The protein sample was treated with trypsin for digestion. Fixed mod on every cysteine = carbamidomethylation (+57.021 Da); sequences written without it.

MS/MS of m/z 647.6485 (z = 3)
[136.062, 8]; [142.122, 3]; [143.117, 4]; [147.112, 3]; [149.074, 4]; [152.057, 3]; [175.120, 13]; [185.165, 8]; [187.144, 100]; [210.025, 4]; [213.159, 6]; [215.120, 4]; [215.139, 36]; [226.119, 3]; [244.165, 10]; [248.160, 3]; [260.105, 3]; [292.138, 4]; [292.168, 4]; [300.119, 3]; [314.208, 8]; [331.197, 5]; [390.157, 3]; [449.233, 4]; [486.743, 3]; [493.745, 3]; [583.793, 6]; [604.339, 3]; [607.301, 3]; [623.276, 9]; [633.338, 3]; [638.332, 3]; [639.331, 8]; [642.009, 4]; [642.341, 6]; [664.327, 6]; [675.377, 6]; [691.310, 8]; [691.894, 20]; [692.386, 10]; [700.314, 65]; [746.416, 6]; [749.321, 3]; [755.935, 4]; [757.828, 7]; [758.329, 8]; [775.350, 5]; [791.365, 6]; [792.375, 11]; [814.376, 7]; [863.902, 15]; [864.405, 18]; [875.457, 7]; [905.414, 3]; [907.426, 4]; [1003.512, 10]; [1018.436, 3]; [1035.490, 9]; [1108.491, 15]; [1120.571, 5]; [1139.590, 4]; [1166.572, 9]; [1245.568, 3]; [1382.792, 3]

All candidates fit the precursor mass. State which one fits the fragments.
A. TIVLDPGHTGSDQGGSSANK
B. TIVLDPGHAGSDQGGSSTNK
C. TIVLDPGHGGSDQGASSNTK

C fits best. The number of matched b and y ions is 10 for A, 11 for B and 16 for C.

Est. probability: 0.99
Annotation: 147.112 is y1, 185.165 is IV-CO internal, 187.144 is a2, 213.159 is IV internal, 215.139 is b2, 248.160 is y2, 292.138 is PGH internal, 314.208 is b3, 449.233 is y4, 607.301 is y6, 623.276 is y13(2+), 664.327 is y7, 691.310 is y15-H2O(2+), 700.314 is y15(2+), 749.321 is y16-NH3(2+), 757.828 is y16(2+), 758.329 is y16(2+) iso1, 775.350 is y8-NH3, 792.375 is y8, 814.376 is y17(2+), 863.902 is y18(2+), 864.405 is y18(2+) iso1, 907.426 is y9, 1108.491 is y12, 1245.568 is y13